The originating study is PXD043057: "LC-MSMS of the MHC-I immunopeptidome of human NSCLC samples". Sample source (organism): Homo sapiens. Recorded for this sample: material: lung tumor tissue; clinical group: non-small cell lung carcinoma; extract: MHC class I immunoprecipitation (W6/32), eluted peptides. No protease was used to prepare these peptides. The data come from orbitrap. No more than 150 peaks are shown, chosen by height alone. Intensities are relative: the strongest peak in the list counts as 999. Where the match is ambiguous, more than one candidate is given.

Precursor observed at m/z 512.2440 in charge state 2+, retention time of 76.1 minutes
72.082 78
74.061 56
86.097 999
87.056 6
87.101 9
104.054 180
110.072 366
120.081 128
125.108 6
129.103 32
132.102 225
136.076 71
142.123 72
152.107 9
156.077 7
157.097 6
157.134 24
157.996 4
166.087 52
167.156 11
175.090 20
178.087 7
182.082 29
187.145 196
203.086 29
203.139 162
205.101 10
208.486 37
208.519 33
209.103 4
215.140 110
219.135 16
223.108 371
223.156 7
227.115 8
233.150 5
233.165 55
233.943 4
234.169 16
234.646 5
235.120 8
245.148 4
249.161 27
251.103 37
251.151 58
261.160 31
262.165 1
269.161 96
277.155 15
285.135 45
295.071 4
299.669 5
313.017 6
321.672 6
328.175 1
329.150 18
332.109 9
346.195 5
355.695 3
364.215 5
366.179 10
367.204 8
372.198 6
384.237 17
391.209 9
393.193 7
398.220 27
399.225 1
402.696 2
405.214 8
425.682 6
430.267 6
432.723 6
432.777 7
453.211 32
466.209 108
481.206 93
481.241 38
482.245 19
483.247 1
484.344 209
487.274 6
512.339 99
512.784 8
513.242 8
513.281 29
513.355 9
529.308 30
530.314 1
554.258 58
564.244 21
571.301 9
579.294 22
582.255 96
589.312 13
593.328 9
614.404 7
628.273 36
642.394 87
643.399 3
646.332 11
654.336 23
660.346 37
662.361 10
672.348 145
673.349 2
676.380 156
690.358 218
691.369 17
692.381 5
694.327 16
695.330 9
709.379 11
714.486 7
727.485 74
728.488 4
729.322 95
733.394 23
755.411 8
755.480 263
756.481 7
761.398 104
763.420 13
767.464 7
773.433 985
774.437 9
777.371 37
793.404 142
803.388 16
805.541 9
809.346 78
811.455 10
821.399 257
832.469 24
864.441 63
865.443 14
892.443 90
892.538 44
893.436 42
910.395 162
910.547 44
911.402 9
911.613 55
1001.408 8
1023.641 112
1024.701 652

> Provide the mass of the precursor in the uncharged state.
A neutral mass of 1022.473 Da follows from (m/z − 1.00728) × 2.

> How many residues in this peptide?
It has 8 residues.

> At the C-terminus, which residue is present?
That is tyrosine (Y).

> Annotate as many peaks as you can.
[(74.061, "immonium T"), (86.097, "immonium L/I"), (87.101, "immonium L/I+i"), (110.072, "immonium H"), (120.081, "immonium F"), (136.076, "immonium Y"), (182.082, "y1"), (187.145, "a2"), (215.140, "b2"), (329.150, "y2"), (332.109, "int. TDD"), (366.179, "int. DLH"), (398.220, "int. LHF"), (399.225, "int. LHF+i"), (466.209, "y3"), (481.206, "int. DDLH"), (579.294, "y4"), (694.327, "y5"), (695.330, "y5+i"), (809.346, "y6"), (910.395, "y7"), (911.402, "y7+i")]

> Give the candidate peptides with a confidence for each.
ITDDLHFY (almost certain)

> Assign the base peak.
The ion immonium L/I accounts for m/z 86.097: the immonium ion of leucine or isoleucine.

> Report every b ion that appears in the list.
b2.